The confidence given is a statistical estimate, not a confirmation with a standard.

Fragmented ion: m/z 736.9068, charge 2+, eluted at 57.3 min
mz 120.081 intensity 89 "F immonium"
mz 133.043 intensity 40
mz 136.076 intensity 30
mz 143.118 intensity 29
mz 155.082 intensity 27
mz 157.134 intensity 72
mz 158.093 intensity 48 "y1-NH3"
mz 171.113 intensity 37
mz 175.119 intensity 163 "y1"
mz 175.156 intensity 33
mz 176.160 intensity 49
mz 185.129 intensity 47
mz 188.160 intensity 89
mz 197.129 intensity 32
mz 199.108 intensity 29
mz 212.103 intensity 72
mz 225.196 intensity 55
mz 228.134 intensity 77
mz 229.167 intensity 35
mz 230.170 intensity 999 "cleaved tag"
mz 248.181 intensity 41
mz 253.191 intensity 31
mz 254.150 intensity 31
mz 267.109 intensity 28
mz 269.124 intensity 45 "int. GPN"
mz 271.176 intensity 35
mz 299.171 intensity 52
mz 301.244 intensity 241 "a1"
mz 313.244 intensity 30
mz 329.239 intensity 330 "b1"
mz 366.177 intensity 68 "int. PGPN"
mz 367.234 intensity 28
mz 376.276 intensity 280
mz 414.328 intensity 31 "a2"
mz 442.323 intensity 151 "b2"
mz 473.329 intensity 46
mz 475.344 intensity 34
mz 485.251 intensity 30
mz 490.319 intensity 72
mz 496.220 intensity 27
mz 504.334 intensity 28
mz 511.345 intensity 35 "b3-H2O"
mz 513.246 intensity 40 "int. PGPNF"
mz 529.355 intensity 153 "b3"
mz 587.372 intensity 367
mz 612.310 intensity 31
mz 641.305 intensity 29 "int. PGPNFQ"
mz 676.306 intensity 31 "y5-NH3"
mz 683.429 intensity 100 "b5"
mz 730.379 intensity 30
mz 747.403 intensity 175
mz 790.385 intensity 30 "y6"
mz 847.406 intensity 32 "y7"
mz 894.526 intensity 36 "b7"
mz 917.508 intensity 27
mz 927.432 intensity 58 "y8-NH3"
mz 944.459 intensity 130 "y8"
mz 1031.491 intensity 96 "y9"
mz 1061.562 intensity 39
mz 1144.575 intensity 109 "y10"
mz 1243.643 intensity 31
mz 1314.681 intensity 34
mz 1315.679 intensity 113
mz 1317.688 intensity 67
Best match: (tmt)-VISPGPNFQER
Match confidence: very high
Mods: a TMT 6/10/11-plex tag on the N-terminus; Intensity explained: 55%; Bonds covered: 7 of 10; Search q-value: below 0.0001; Protein: Palmdelphin (Palmd, Q9JHU2); Protein positions: 276-286; Taxon: Mus musculus; Measured neutral mass: 1471.799 Da

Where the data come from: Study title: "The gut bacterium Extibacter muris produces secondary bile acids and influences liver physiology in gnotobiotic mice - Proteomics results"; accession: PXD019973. The sample derives from Mus musculus. Sample details: material: liver. Proteins were proteolysed with trypsin. Acquired on Q Exactive HF.